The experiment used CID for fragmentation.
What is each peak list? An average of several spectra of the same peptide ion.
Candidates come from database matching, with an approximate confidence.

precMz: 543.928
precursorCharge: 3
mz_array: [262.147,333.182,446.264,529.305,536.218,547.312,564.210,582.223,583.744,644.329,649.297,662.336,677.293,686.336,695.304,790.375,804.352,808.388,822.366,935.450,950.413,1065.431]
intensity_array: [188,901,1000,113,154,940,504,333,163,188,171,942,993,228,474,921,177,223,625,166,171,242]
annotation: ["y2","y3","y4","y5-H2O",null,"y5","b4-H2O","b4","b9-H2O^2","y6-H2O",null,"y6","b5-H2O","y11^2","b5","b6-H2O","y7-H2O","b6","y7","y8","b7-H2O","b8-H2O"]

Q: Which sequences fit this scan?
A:
1. EEWHILC[Carbamidomethyl]DTLASR (prob. 0.99)

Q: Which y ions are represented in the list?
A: y2, y3, y4, y5, y6, y7, y8 and y11.

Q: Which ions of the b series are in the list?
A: b4, b5 and b6.